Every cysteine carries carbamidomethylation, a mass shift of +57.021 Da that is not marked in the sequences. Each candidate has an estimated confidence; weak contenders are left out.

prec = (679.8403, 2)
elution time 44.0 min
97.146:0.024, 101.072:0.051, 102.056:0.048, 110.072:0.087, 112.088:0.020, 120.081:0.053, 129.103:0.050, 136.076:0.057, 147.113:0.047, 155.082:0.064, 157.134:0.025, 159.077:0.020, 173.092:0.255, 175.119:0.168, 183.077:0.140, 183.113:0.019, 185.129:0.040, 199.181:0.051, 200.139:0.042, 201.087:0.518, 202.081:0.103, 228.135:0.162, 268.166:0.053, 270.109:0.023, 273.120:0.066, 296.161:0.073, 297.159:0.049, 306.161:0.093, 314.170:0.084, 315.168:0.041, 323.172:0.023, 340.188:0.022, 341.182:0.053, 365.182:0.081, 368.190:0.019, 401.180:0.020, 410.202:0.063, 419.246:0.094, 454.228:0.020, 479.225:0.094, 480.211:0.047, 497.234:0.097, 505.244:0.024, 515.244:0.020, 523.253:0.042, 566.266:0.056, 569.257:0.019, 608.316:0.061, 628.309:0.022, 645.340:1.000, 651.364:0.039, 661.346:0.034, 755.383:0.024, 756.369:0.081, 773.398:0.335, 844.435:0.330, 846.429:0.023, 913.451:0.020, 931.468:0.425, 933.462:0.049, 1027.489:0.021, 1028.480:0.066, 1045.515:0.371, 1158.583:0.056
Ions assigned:
m/z 175.119: y1 +R
m/z 306.161: y2 +M
m/z 419.246: y3 +L
m/z 645.340: y5 +PE
m/z 773.398: y6 +Q
m/z 844.435: y7 +A
m/z 931.468: y8 +S
m/z 1045.515: y9 +N
m/z 523.253: y9++
m/z 1158.583: y10 +L
m/z 201.087: b2 +EA
m/z 314.170: b3 +L
m/z 515.244: b5 +NS
m/z 628.309: y5-NH3
m/z 755.383: y6-H2O
m/z 756.369: y6-NH3
m/z 913.451: y8-H2O
m/z 1027.489: y9-H2O
m/z 1028.480: y9-NH3
m/z 183.077: b2-H2O
m/z 296.161: b3-H2O
m/z 410.202: b4-H2O
m/z 497.234: b5-H2O
m/z 569.257: b6-NH3
m/z 102.056: a1
m/z 173.092: a2
m/z 157.134: internal AL-CO
m/z 159.077: internal SA
m/z 185.129: internal AL
m/z 200.139: internal LN-CO
m/z 202.081: internal NS
m/z 228.135: internal LN
m/z 273.120: internal NSA
m/z 297.159: internal AQP
m/z 315.168: internal LNS
m/z 340.188: internal PEL
m/z 401.180: internal NSAQ
m/z 101.072: imm Q
m/z 112.088: imm R-NH3
ID: EALNSAQPELMR
Confidence in the match: 0.99
Alternatives: nothing close
Modified residues: none | Chemical formula: C56H95N17O20S | Monoisotopic mass: 1357.6660 Da | Precursor error: +0.0 ppm | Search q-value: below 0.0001 | Protein: Small ribosomal subunit protein bS20 (rpsT, A1BAN4) | Residues: 49-60 | Taxon: Paracoccus denitrificans | Observed mass: 1357.666 Da | Order not shown by the fragments: E1-A2, P8-E9

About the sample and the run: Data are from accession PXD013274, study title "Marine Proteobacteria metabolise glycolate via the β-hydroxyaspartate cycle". The sample was sourced from Paracoccus denitrificans PD1222. Conditions of this sample: strain: PD1222; material: cells; time: mid-exponential phase; extract: SDS lysate, tryptic peptides (SP3). Protease used: trypsin. Measured on Q Exactive.